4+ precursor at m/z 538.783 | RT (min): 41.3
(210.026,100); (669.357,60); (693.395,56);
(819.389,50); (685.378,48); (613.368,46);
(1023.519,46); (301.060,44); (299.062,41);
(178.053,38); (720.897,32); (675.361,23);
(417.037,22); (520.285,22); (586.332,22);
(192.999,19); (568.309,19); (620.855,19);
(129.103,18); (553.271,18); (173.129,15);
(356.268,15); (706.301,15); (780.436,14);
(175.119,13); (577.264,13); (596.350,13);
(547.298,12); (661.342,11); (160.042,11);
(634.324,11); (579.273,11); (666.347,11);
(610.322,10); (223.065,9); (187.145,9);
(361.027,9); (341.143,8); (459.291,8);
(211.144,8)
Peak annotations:
y1-18: 129.103
a2: 173.129
PEN internal: 341.143
y4: 459.291
PHQLA internal: 547.298
y10-17(2+): 577.264
y5: 596.350
b6: 669.357
y6: 693.395
y7: 780.436
y9: 1023.519
Candidates, best first:
1) TVKPENVTLM[+15.9949]DQSPHQLAK - 0.90
PTMs: oxidation on M10; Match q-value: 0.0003; Measured neutral mass: 2151.103 Da

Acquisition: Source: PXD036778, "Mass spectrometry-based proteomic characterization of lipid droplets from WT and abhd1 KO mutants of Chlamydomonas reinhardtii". The material is from Chlamydomonas reinhardtii. Sample details: material: isolated lipid droplets; treatment: nitrogen starvation; genotype: abhd1-1 knockout. The proteins were cleaved with trypsin. MS used: Q Exactive HF.